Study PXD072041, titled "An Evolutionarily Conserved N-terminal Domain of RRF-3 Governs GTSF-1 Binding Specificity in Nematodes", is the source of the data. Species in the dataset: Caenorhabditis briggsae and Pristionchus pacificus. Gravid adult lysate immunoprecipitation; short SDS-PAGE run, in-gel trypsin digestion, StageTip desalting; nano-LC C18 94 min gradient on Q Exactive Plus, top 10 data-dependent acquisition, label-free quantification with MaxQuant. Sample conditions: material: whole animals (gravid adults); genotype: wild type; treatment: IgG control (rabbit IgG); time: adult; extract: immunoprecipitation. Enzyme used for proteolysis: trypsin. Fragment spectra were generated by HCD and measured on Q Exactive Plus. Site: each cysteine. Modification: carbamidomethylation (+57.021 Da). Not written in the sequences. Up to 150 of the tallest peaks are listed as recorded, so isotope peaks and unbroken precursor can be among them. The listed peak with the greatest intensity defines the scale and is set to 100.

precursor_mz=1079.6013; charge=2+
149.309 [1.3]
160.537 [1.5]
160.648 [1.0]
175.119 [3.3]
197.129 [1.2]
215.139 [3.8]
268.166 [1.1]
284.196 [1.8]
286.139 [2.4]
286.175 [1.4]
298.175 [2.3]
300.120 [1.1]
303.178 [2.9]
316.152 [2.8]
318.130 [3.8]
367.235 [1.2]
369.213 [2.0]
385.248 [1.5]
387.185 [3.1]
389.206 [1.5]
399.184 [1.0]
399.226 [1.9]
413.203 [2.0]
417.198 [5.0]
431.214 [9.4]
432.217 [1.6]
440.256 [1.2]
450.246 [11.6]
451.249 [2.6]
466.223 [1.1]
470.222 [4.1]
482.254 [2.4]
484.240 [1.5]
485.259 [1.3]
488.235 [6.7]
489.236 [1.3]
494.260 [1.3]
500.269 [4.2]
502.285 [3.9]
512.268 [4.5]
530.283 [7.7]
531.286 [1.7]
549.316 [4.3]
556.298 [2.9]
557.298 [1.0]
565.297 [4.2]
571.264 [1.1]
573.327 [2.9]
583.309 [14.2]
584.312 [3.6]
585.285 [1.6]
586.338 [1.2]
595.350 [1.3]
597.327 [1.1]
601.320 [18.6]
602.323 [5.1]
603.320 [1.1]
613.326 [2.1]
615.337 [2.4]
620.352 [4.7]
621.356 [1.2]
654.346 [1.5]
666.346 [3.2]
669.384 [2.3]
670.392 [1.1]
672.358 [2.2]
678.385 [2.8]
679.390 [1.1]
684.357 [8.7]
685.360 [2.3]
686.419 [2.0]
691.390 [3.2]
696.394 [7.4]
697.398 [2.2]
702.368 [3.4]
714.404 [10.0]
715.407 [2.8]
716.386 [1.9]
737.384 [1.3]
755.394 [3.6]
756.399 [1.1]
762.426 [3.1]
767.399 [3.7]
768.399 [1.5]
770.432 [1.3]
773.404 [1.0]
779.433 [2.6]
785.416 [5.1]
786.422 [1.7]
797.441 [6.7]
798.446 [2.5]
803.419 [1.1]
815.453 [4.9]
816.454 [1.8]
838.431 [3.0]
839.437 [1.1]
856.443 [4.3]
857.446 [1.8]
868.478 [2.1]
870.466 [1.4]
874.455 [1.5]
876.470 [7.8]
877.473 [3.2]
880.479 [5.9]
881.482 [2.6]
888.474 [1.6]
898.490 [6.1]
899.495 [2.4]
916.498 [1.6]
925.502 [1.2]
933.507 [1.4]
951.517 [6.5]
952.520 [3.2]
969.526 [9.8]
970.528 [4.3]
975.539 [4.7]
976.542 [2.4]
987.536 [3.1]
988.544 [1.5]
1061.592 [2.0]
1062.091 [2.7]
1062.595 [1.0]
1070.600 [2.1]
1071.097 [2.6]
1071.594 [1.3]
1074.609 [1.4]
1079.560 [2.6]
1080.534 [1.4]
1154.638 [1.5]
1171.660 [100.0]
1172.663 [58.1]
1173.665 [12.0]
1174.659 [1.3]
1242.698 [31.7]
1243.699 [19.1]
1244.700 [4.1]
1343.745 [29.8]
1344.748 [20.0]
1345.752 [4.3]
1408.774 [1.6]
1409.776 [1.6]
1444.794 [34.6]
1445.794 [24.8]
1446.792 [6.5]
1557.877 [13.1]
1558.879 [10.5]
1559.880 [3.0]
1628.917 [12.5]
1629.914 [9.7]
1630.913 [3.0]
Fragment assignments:
175.119: y1 +R
303.178: y2 +Q
450.246: y3 +F
549.316: y4 +V
620.352: y5 +A
691.390: y6 +A
762.426: y7 +A
876.470: y8 +N
975.539: y9 +V
1074.609: y10 +V
1171.660: y11 +P
586.338: y11++
1242.698: y12 +A
1343.745: y13 +T
1444.794: y14 +T
1557.877: y15 +L
1628.917: y16 +A
215.139: b2 +LT
431.214: b4 +TD
530.283: b5 +V
601.320: b6 +A
714.404: b7 +L
815.453: b8 +T
916.498: b9 +T
987.536: b10 +A
1154.638: y11-NH3
770.432: y15-H2O++
197.129: b2-H2O
298.175: b3-H2O
413.203: b4-H2O
512.268: b5-H2O
583.309: b6-H2O
696.394: b7-H2O
797.441: b8-H2O
898.490: b9-H2O
969.526: b10-H2O
502.285: a5
573.327: a6
1070.600: parent-H2O++
268.166: int. APV
284.196: int. VAL
286.139: int. DVA
286.175: int. ALT
300.120: int. TTD-H2O
316.152: int. TDV
318.130: int. TTD
367.235: int. APVV
369.213: int. TAPV
385.248: int. VALT
387.185: int. TDVA
399.226: int. DVAL
417.198: int. TTDV
432.217: b4 13C
451.249: y3 13C
531.286: b5 13C
584.312: b6-H2O 13C
602.323: b6 13C
621.356: y5 13C
697.398: b7-H2O 13C
715.407: b7 13C
798.446: b8-H2O 13C
816.454: b8 13C
877.473: y8 13C
899.495: b9-H2O 13C
970.528: b10-H2O 13C
976.542: y9 13C
988.544: b10 13C
1071.097: parent-H2O++ 13C
1071.594: parent-H2O++ 13C2
1172.663: y11 13C
1173.665: y11 13C2
1174.659: y11 13C3
1243.699: y12 13C
1244.700: y12 13C2
1344.748: y13 13C
1345.752: y13 13C2
1445.794: y14 13C
1446.792: y14 13C2
1558.879: y15 13C
1559.880: y15 13C2
1629.914: y16 13C
1630.913: y16 13C2
Sequences that fit:
1. LTTDVALTTAPVVNAAAVFQR	0.99
Chemical formula: C96H160N26O30; Explained intensity: 80%; Backbone bonds with an ion: 18 of 20; From protein: Vdac-1 (WBGene00091110, A0A2A6BH84); Location: 186-206; Taxon: Pristionchus pacificus; Precursor neutral mass: 2157.188 Da; Stretches of unproven order: L1-T2, T3-D4